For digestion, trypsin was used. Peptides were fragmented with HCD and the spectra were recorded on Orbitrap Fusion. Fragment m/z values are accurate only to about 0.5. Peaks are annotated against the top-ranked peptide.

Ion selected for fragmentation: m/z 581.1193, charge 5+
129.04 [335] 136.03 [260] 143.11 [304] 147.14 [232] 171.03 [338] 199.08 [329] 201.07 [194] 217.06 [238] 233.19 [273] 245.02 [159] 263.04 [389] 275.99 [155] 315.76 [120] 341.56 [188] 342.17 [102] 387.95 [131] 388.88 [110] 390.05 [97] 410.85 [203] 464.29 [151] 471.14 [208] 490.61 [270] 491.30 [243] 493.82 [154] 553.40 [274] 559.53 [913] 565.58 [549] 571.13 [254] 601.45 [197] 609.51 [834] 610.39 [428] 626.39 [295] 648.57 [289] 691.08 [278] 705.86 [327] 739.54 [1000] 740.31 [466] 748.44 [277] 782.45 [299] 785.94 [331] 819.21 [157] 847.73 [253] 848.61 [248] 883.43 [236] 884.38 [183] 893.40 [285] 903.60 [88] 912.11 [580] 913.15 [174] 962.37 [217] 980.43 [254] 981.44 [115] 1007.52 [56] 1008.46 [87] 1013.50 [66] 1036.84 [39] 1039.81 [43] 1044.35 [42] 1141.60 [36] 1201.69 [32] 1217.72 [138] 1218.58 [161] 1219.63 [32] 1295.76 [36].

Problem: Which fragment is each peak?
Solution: 147.14 [y1 +K], 553.40 [y5], 782.45 [y8 +GDG], 883.43 [y9 +T], 980.43 [y10 +P], 705.86 [b12²⁺], 912.11 [b16²⁺], 129.04 [a1 or y1-H2O], 342.17 [y3-NH3 or b6²⁺], 981.44 [y10+i]

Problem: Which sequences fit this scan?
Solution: RLSTHSPFRTLNINGQVPTGDGPPLVK, probability 99%

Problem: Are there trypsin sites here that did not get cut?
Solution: After R1 and R9; 2 in total.

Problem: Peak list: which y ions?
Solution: y1, y5, y8, y9 and y10.

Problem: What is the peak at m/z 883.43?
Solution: The ion observed at m/z 883.43 is y9. It represents the last 9 residues (TGDGPPLVK), charge 1+.